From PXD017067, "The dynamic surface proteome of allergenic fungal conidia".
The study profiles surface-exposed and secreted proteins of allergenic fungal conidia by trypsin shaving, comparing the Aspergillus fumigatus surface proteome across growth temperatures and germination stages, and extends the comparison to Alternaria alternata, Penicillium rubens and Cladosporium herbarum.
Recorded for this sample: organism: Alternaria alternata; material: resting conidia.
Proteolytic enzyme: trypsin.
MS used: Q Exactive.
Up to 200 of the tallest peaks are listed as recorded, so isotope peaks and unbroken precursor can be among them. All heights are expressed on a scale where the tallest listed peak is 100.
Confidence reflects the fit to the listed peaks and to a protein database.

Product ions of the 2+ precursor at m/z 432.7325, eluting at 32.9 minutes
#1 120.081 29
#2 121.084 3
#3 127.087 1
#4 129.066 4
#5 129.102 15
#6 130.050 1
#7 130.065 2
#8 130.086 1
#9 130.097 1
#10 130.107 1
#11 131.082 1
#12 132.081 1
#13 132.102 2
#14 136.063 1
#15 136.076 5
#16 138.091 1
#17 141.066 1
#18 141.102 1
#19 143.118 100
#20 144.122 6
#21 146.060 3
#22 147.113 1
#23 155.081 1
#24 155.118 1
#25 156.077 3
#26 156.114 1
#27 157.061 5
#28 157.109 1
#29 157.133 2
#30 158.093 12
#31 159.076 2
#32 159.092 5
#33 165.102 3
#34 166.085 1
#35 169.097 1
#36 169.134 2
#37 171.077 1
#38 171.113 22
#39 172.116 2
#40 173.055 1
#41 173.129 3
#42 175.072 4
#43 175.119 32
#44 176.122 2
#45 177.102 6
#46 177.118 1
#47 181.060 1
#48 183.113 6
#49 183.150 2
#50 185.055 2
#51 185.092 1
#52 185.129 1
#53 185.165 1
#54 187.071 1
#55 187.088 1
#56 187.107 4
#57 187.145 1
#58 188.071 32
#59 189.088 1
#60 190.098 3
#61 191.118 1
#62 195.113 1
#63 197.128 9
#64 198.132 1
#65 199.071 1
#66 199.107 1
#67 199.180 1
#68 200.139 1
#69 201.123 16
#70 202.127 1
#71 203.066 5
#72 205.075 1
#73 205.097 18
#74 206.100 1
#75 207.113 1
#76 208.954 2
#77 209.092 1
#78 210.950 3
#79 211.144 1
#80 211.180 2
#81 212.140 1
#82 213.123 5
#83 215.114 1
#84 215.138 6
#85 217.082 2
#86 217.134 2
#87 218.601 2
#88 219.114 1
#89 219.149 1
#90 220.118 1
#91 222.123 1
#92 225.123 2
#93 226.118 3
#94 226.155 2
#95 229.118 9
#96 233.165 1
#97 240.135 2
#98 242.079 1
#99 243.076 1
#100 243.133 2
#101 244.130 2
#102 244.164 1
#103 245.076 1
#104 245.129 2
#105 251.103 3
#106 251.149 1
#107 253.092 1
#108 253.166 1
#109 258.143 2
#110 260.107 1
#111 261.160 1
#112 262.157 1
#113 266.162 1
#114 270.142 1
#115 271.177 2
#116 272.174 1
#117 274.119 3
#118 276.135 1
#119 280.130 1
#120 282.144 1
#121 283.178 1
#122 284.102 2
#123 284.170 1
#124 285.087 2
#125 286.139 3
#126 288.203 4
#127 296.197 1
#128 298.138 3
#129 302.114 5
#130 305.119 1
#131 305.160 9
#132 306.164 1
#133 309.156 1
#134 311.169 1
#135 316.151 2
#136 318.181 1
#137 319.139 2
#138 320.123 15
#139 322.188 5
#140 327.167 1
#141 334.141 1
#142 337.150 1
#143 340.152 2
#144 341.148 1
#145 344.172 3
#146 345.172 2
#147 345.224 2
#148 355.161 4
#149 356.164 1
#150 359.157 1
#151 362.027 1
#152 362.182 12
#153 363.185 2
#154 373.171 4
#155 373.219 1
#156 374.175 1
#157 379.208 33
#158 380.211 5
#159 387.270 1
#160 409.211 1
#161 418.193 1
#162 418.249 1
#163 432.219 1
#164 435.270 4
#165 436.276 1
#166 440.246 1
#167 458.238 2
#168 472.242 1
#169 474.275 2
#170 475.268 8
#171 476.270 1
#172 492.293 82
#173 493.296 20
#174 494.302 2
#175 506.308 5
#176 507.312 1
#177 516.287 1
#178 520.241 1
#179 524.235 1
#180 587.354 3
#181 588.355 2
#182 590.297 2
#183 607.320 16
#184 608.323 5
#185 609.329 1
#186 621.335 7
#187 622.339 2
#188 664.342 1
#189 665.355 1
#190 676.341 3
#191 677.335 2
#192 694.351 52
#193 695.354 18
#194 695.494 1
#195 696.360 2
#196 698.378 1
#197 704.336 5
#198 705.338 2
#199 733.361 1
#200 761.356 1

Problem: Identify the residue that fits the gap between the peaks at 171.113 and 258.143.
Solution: Spacing 87.030 -> serine (S), residue mass 87.032.

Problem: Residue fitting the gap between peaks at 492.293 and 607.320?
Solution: The interval measures 115.027 and matches aspartate (D), residue mass 115.027.

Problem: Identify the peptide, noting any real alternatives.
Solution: GLSDLGFR 0.99

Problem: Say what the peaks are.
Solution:
- 175.119: y1+
- 322.188: y2+
- 379.208: y3+
- 492.293: y4+
- 607.320: y5+
- 694.351: y6+
- 171.113: b2+
- 258.143: b3+
- 373.171: b4+
- 157.109: y1-H2O+
- 158.093: y1-NH3+
- 305.160: y2-NH3+
- 362.182: y3-NH3+
- 475.268: y4-NH3+
- 590.297: y5-NH3+
- 676.341: y6-H2O+
- 240.135: b3-H2O+
- 355.161: b4-H2O+
- 143.118: a2+
- 173.129: LS-CO internal
- 175.072: SD-CO internal
- 177.102: GF-CO internal
- 183.113: LS-H2O internal
- 185.055: SD-H2O internal
- 201.123: LS internal
- 203.066: SD internal
- 205.097: GF internal
- 229.118: DL internal
- 286.139: DLG internal
- 298.138: LSD-H2O internal
- 316.151: LSD internal
- 318.181: LGF internal
- 120.081: imm F
- 121.084: imm F iso1
- 144.122: a2+ iso1
- 172.116: b2+ iso1
- 176.122: y1+ iso1
- 202.127: LS internal iso1
- 206.100: GF internal iso1
- 306.164: y2-NH3+ iso1
- 356.164: b4-H2O+ iso1
- 363.185: y3-NH3+ iso1
- 374.175: b4+ iso1
- 380.211: y3+ iso1
- 476.270: y4-NH3+ iso1
- 493.296: y4+ iso1
- 494.302: y4+ iso2
- 608.323: y5+ iso1
- 609.329: y5+ iso2
- 695.354: y6+ iso1
- 696.360: y6+ iso2

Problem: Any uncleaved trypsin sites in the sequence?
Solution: None.

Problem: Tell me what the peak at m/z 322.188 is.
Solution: m/z 322.188 is y2+: the last 2 residues (FR), charge 1+.

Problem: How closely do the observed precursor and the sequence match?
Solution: m/z (calc) = 432.7323; error = +0.4 ppm.